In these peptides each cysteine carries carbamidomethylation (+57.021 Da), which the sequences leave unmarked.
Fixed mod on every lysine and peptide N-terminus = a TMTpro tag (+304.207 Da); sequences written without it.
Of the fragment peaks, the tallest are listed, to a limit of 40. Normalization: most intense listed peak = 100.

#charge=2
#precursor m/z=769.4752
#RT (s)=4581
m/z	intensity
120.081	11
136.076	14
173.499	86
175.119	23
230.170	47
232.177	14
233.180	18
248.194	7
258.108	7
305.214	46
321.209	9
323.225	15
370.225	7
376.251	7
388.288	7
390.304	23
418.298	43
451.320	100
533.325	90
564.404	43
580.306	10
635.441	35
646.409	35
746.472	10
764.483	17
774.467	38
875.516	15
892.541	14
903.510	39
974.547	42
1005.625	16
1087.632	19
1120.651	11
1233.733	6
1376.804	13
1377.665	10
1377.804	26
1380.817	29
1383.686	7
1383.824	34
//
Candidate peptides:
- LDIQEALK	99%
Modifications: only the fixed ones
Elemental formula: C57[13C]14H122N12[15N]4O20
Mass error: -0.9 ppm
Backbone bonds with an ion: 7 of 7
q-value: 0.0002
Source protein: SWI/SNF related, matrix associated, actin dependent regulator of chromatin, subfamily d, member 1 (Smarcd1, D3ZBS9)
Protein positions: 241-248
Organism: Rattus norvegicus
Neutral mass: 1536.936 Da
Order not shown by the fragments: none
Peak identities:
258.11,QE internal
305.21,whole tag
390.30,a1
418.30,b1
451.32,y1
533.33,b2
564.40,y2
635.44,y3
646.41,b3
746.47,y4-H2O
764.48,y4
774.47,b4
875.52,y5-NH3
892.54,y5
903.51,b5
974.55,b6
1005.63,y6
1087.63,b7
1120.65,y7

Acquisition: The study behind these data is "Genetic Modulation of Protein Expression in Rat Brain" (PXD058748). The biological source of the sample is Rattus norvegicus. Sample conditions: material: whole brain. Digest: trypsin. The mass spectrometer used was Orbitrap Fusion, with HCD as the fragmentation method.